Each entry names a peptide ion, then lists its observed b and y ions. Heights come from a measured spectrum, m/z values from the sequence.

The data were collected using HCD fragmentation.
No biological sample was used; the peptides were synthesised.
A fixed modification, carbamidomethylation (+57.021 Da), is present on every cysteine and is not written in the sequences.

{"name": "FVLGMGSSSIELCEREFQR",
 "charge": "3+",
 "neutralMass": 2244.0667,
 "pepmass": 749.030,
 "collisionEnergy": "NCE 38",
 "peaks": [[175.119, 539, "y1"], [247.144, 629, "b2"], [303.178, 30, "y2"], [368.198, 70, "y5^2+"], [450.246, 180, "y3"], [569.277, 260, "y8^2+"], [579.289, 110, "y4"], [633.798, 30, "y9^2+"], [690.340, 100, "y10^2+"], [733.856, 100, "y11^2+"], [735.390, 70, "y5"], [777.372, 130, "y12^2+"], [820.888, 190, "y13^2+"], [849.399, 749, "y14^2+"], [914.919, 250, "y15^2+"], [943.430, 999, "y16^2+"], [999.972, 639, "y17^2+"], [1049.506, 30, "y18^2+"]]}

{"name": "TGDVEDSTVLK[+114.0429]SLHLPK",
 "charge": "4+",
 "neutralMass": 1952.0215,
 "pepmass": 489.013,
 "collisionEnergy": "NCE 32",
 "peaks": [[147.113, 160, "y1"], [159.076, 230, "b2"], [244.166, 999, "y2"], [247.658, 20, "y4^2+"], [274.103, 569, "b3"], [347.716, 30, "y6^2+"], [350.554, 40, "y8^3+"], [357.250, 260, "y3"], [373.172, 200, "b4"], [383.577, 40, "y9^3+"], [446.270, 20, "y11^3+"], [468.785, 360, "y7^2+"], [494.309, 150, "y4"], [502.214, 150, "b5"], [525.327, 859, "y8^2+"], [574.861, 410, "y9^2+"], [607.393, 90, "y5"], [617.241, 210, "b6"], [625.385, 210, "y10^2+"], [668.901, 110, "y11^2+"], [694.425, 509, "y6"], [704.273, 40, "b7"], [726.414, 160, "y12^2+"], [790.936, 150, "y13^2+"], [805.321, 30, "b8"], [840.470, 30, "y14^2+"], [936.562, 270, "y7"], [1049.647, 160, "y8"], [1148.715, 30, "y9"]]}

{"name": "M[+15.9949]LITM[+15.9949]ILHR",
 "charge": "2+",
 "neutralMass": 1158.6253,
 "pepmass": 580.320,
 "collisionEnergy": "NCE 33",
 "peaks": [[175.119, 452, "y1"], [261.127, 589, "b2"], [312.178, 347, "y2"], [343.194, 21, "y5^2+"], [374.211, 505, "b3"], [393.718, 137, "y6^2+"], [425.262, 210, "y3"], [450.260, 126, "y7^2+"], [475.258, 53, "b4"], [506.802, 53, "y8^2+"], [538.346, 200, "y4"], [622.294, 32, "b5"], [685.381, 158, "y5"], [735.378, 42, "b6"], [786.429, 999, "y6"], [899.513, 631, "y7"], [1012.597, 74, "y8"]]}

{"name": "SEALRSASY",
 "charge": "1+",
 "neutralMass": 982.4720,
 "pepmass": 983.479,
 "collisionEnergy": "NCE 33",
 "peaks": [[217.082, 240, "b2"], [269.113, 40, "y2"], [288.119, 729, "b3"], [401.203, 170, "b4"], [427.182, 50, "y4"], [557.304, 639, "b5"], [583.283, 140, "y5"], [644.336, 200, "b6"], [696.367, 70, "y6"], [715.373, 50, "b7"], [767.405, 999, "y7"], [802.405, 310, "b8"]]}

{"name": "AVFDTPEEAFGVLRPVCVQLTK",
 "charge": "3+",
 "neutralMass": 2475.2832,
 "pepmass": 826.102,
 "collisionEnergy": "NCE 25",
 "peaks": [[171.113, 220, "b2"], [248.160, 10, "y2"], [318.181, 60, "b3"], [433.208, 60, "b4"], [534.256, 170, "b5"], [685.403, 30, "y12^2+"], [758.937, 40, "y13^2+"], [794.456, 50, "y14^2+"], [858.977, 40, "y15^2+"], [923.498, 40, "y16^2+"], [944.523, 20, "y8"], [972.025, 999, "y17^2+"], [1022.548, 230, "y18^2+"], [1080.062, 270, "y19^2+"], [1153.596, 350, "y20^2+"]]}

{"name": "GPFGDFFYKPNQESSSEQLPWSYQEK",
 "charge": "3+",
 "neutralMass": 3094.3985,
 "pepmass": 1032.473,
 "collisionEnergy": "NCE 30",
 "peaks": [[147.113, 20, "y1"], [155.081, 210, "b2"], [276.155, 60, "y2"], [284.142, 70, "y4^2+"], [302.150, 90, "b3"], [359.171, 50, "b4"], [404.214, 70, "y3"], [469.224, 130, "y7^2+"], [474.198, 160, "b5"], [567.277, 140, "y4"], [621.267, 50, "b6"], [654.309, 210, "y5"], [768.335, 60, "b7"], [840.389, 80, "y6"], [931.398, 80, "b8"], [937.441, 999, "y7"], [1050.526, 140, "y8"], [1059.493, 50, "b9"], [1083.011, 30, "y18^2+"], [1178.584, 50, "y9"], [1307.627, 30, "y10"], [1398.648, 80, "b12"], [1568.723, 20, "y13"]]}

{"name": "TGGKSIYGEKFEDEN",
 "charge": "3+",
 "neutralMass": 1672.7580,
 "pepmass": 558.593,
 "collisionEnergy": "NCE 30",
 "peaks": [[133.061, 999, "y1"], [159.076, 120, "b2"], [216.098, 40, "b3"], [262.103, 20, "y2"], [344.193, 70, "b4"], [377.130, 20, "y3"], [431.225, 70, "b5"], [511.269, 20, "b10^2+"], [544.309, 350, "b6"], [584.803, 70, "b11^2+"], [649.325, 200, "b12^2+"], [706.838, 400, "b13^2+"], [764.394, 40, "b8"], [771.360, 140, "b14^2+"], [781.336, 40, "y6"], [893.436, 100, "b9"], [967.400, 50, "y8"], [1021.531, 30, "b10"]]}

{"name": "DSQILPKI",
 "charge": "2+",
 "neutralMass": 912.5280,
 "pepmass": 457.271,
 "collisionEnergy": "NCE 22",
 "peaks": [[132.102, 60, "y1"], [203.066, 150, "b2"], [260.197, 130, "y2"], [331.125, 320, "b3"], [356.242, 160, "y6^2+"], [357.250, 999, "y3"], [391.724, 10, "b7^2+"], [399.758, 50, "y7^2+"], [444.209, 400, "b4"], [470.334, 589, "y4"], [557.293, 160, "b5"], [583.418, 549, "y5"], [654.346, 20, "b6"], [711.476, 150, "y6"]]}

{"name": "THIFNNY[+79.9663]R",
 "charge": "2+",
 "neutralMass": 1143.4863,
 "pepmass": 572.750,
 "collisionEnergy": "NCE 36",
 "peaks": [[175.119, 120, "y1"], [239.114, 999, "b2"], [352.198, 240, "b3"], [418.149, 40, "y2"], [522.227, 80, "y7^2+"], [532.192, 60, "y3"], [646.234, 160, "y4"], [793.303, 709, "y5"], [906.387, 639, "y6"]]}

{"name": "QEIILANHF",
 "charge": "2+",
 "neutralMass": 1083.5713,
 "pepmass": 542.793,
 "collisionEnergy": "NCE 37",
 "peaks": [[166.086, 60, "y1"], [258.108, 420, "b2"], [303.145, 999, "y2"], [371.193, 190, "b3"], [417.188, 310, "y3"], [460.253, 50, "b8^2+"], [488.225, 400, "y4"], [601.309, 609, "y5"], [668.398, 30, "b6"], [714.393, 300, "y6"], [827.477, 130, "y7"], [956.520, 20, "y8"]]}

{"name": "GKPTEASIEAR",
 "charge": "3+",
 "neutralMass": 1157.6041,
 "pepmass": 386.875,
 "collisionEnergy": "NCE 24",
 "peaks": [[175.119, 140, "y1"], [186.124, 180, "b2"], [244.645, 90, "y4^2+"], [246.156, 380, "y2"], [257.137, 20, "b5^2+"], [288.161, 30, "y5^2+"], [323.680, 20, "y6^2+"], [336.172, 20, "b7^2+"], [375.199, 999, "y3"], [384.224, 40, "b4"], [487.251, 160, "y9^2+"], [488.283, 380, "y4"], [513.267, 160, "b5"], [575.315, 420, "y5"], [584.304, 130, "b6"], [646.352, 130, "y6"], [671.336, 180, "b7"], [775.394, 40, "y7"], [784.420, 30, "b8"], [876.442, 40, "y8"]]}

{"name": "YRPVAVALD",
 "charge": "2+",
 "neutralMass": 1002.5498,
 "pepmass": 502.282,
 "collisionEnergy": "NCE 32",
 "peaks": [[134.045, 70, "y1"], [247.129, 190, "y2"], [294.169, 20, "b5^2+"], [320.172, 50, "b2"], [343.703, 50, "b6^2+"], [379.221, 70, "b7^2+"], [516.293, 30, "b4"], [587.330, 250, "b5"], [686.398, 480, "b6"], [757.436, 999, "b7"], [870.520, 40, "b8"]]}